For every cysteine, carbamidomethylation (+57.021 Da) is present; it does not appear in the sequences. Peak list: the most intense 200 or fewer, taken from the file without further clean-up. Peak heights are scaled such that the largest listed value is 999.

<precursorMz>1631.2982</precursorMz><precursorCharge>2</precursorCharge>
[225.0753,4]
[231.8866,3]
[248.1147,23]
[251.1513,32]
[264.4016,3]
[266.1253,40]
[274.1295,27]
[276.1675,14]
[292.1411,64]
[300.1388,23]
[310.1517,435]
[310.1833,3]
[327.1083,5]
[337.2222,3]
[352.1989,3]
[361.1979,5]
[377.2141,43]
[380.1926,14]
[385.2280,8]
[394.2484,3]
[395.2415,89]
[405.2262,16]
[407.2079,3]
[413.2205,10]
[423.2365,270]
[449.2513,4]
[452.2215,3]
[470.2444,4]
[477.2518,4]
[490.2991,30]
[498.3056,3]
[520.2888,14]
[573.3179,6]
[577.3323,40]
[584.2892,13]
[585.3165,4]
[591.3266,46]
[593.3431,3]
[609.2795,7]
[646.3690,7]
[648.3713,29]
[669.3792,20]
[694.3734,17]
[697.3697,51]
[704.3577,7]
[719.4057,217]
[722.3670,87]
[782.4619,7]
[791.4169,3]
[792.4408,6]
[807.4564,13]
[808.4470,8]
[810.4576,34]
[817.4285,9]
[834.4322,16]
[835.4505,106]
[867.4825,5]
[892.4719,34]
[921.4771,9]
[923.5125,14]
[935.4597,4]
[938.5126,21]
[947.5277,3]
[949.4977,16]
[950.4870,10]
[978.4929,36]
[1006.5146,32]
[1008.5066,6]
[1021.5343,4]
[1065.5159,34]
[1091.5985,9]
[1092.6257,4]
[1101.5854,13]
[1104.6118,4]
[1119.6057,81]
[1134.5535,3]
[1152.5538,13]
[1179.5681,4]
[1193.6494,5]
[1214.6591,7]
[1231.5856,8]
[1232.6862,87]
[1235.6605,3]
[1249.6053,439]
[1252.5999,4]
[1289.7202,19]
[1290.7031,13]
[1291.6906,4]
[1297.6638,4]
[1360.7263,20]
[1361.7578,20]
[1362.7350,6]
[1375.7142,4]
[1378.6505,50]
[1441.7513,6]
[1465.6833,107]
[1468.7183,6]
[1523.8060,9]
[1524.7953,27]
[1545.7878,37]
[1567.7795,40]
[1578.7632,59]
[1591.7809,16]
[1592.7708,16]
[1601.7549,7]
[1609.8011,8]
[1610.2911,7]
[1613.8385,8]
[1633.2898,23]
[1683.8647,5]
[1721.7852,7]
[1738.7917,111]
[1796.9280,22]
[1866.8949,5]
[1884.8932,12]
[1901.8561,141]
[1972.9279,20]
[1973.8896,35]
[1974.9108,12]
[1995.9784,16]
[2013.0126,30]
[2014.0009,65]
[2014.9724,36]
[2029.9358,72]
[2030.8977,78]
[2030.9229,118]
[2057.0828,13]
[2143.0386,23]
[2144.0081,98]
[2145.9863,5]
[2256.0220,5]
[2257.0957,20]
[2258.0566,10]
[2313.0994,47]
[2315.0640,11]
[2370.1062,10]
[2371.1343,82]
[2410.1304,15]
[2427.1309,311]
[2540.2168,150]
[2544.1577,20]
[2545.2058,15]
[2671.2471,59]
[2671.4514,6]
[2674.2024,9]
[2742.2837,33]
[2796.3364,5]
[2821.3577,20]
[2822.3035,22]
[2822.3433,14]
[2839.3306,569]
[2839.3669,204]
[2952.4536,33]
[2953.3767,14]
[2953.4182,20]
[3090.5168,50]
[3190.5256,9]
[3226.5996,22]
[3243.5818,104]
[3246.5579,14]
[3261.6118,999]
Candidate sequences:
- ATHLPAMLGGGLLGAYCLSEPSSGSDAASLTTR (prob. 0.99)
Modified residues: only the fixed ones | Molecular formula: C138H225N39O48S2 | Theoretical neutral mass: 3260.5806 Da | Error: +0.4 ppm | Bonds covered: 30 of 32 | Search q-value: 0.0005 | Source protein: Acyl-CoA dehydrogenase (acdA1, A0ABY3YTN0) | Position in protein: 116-148 | Taxon: Streptomyces rimosus
Ions assigned: y2 +TR = 276.1675, y3 +T = 377.2141, y4 +L = 490.2991, y5 +S = 577.3323, y6 +A = 648.3713, y7 +A = 719.4057, y8 +D = 834.4322, y9 +S = 921.4771, y10 +G = 978.4929, y11 +S = 1065.5159, y12 +S = 1152.5538, y13 +P = 1249.6053, y14 +E = 1378.6505, y15 +S = 1465.6833, y16 +L = 1578.7632, y17 +C = 1738.7917, y18 +Y = 1901.8561, y20 +GA = 2029.9358, y23 +GLL = 2313.0994, y24 +G = 2370.1062, y25 +G = 2427.1309, y26 +L = 2540.2168, y27 +M = 2671.2471, y28 +A = 2742.2837, y29 +P = 2839.3669, y30 +L = 2952.4536, y32 +TH = 3190.5256, b3 +ATH = 310.1517, b4 +L = 423.2365, b5 +P = 520.2888, b6 +A = 591.3266, b7 +M = 722.3670, b8 +L = 835.4505, b9 +G = 892.4719, b10 +G = 949.4977, b11 +G = 1006.5146, b12 +L = 1119.6057, b13 +L = 1232.6862, b14 +G = 1289.7202, b15 +A = 1360.7263, b16 +Y = 1523.8060, b18 +CL = 1796.9280, b20 +SE = 2013.0126, y12-H2O = 1134.5535, y13-H2O = 1231.5856, y17-NH3 = 1721.7852, y29-H2O = 2821.3577, b3-H2O = 292.1411, b4-H2O = 405.2262, b6-H2O = 573.3179, b7-H2O = 704.3577, b12-H2O = 1101.5854, b13-H2O = 1214.6591, b25-H2O = 2410.1304, a4 = 395.2415, a7 = 694.3734, a8 = 807.4564, a12 = 1091.5985, parent = 3261.6118, HL internal = 251.1513, PAM internal = 300.1388, THL internal = 352.1989, LPAM internal = 413.2205, THLP internal = 449.2513, PAMLG internal = 470.2444, b20 M+1 = 2014.0009, y20 M+1 = 2030.9229, y29-H2O M+1 = 2822.3433

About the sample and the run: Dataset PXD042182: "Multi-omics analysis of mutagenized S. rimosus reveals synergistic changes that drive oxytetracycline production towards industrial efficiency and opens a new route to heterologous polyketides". The sample under study is from Streptomyces rimosus subsp. rimosus. The sample: material: cells. Proteins were cut into peptides with trypsin. The experiment used Q Exactive HF as its mass spectrometer. The software merged each recognised isotope cluster into one peak at charge 1.